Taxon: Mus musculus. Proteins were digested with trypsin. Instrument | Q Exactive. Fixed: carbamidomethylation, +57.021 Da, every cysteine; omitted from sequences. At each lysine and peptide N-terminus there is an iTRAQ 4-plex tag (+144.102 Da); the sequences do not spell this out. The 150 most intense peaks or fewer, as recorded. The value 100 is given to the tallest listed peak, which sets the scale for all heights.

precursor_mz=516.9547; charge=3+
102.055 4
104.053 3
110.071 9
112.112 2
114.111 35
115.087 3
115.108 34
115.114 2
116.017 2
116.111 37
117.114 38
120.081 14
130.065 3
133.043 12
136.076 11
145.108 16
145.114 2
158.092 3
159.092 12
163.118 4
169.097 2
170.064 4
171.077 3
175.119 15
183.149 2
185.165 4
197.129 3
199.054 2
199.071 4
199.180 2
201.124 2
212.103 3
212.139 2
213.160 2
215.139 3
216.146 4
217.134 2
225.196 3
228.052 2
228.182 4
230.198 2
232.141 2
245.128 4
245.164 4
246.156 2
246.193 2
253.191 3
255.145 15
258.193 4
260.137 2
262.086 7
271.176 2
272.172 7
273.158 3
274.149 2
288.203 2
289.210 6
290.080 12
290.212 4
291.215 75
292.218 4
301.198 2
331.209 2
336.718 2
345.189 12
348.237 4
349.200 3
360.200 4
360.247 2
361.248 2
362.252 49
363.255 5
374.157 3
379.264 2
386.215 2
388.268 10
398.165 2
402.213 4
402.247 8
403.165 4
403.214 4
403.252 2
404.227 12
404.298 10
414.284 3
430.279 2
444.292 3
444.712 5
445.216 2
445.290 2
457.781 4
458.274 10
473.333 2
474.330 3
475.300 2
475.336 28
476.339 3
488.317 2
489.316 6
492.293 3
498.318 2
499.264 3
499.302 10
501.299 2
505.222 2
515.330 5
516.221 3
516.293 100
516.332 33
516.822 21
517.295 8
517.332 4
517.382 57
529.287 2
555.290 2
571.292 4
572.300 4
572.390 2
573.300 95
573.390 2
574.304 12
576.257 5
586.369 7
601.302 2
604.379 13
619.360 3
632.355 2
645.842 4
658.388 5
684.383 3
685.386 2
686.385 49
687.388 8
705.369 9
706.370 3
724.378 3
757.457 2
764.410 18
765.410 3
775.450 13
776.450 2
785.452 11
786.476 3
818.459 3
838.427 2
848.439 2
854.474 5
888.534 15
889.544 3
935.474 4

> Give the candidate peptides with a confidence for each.
AEIDLVCELAK
Confidence: high

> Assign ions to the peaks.
573.300 = b4+, 291.215 = y1+, 686.385 = b5+, 362.252 = y2+, 117.114 = reporter ion, 116.111 = reporter ion, 114.111 = reporter ion, 115.108 = reporter ion, 475.336 = y3+, 764.410 = y5+, 145.108 = whole tag, 604.379 = y4+, 290.080 = internal CE, 345.189 = b2+, 133.043 = Imm-C(cam), 574.304 = b4+ M+1, 785.452 = b6+, 458.274 = b3+, 687.388 = b5+ M+1, 262.086 = internal CE-CO, 586.369 = y4-H2O+, 658.388 = a5+, 363.255 = y2+ M+1, 185.165 = internal LV-CO, 102.055 = Imm-E, 216.146 = b1+, 292.218 = y1+ M+1, 403.165 = internal CEL, 476.339 = y3+ M+1, 765.410 = y5+ M+1, 430.279 = a3+, 555.290 = b4-H2O+, 213.160 = internal LV, 757.457 = a6+, 115.114 = reporter ion

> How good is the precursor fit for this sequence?
Computed m/z 516.9564, giving -3.2 ppm error.

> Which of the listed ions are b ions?
b1, b2, b3, b4, b5 and b6.

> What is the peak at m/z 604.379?
Peak m/z 604.379 -> y4+: the last 4 residues (ELAK), charge 1+.

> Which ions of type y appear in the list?
y1, y2, y3, y4 and y5.